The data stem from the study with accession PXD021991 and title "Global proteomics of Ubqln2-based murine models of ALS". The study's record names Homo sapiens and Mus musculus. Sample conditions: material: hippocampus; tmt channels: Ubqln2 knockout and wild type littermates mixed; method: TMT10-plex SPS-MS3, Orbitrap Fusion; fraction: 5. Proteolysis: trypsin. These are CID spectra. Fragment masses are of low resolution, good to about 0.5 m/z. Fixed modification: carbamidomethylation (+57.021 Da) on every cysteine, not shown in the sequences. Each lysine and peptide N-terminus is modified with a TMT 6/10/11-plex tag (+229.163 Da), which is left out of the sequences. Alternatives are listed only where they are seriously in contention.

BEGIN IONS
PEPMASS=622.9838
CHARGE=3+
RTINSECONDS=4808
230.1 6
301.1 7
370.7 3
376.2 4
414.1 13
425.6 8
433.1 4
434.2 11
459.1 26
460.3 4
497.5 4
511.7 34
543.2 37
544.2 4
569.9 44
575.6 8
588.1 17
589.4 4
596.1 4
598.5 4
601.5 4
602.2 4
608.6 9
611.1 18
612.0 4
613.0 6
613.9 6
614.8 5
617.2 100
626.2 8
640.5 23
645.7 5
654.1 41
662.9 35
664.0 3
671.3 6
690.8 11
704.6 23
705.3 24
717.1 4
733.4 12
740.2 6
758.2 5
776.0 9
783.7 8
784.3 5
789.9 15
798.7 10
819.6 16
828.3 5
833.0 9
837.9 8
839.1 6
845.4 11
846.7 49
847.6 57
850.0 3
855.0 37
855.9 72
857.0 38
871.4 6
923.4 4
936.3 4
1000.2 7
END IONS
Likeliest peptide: AIEQSIEQEEGLNR with a sodium ion in place of a proton (+21.982 Da); the site is not settled (fairly confident)
Source protein: Syntaxin-1B (STX1B, P61266)
Protein positions: 94-107
Organism: Homo sapiens
Peaks accounted for: 230.1 is y4^2+, 301.1 is b1, 414.1 is b2, 459.1 is y4, 460.3 is y4 M+1, 511.7 is b7^2+, 543.2 is b3, 544.2 is b3 M+1, 575.6 is b8^2+, 588.1 is y5, 617.2 is parent-18^3+, 640.5 is b9^2+, 662.9 is y11^2+, 671.3 is b4, 705.3 is b10^2+, 733.4 is b11^2+, 758.2 is b5, 783.7 is y13^2+, 789.9 is b12^2+, 837.9 is b13-18^2+, 845.4 is y7, 846.7 is b13^2+, 871.4 is b6